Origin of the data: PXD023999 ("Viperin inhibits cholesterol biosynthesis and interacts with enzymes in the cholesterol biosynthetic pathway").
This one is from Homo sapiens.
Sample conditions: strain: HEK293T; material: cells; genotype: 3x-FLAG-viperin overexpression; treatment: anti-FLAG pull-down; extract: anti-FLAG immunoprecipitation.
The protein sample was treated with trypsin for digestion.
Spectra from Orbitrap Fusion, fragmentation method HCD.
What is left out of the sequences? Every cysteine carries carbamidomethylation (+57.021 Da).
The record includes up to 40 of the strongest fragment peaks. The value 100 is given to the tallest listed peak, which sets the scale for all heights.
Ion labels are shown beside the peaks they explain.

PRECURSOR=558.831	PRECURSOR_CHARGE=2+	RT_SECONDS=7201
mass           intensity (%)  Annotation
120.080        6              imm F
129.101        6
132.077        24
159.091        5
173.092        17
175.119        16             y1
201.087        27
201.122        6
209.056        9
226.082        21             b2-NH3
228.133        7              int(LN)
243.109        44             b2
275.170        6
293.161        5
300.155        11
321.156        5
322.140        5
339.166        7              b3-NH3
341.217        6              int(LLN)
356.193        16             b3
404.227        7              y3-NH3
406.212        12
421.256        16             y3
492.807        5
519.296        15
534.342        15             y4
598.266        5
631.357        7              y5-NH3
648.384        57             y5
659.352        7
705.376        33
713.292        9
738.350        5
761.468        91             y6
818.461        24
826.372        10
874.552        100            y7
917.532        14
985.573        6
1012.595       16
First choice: NQLLNIFVR (prob. 0.99)
Modifications: none
Chemical formula: C51H85N15O13
Bond coverage: 6 of 8
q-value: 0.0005
Protein match: Dihydroxyacetone phosphate acyltransferase (GNPAT, O15228)
Location: 483-491
Measured neutral mass: 1115.647 Da
Stretches of unproven order: N1-Q2, F7-V8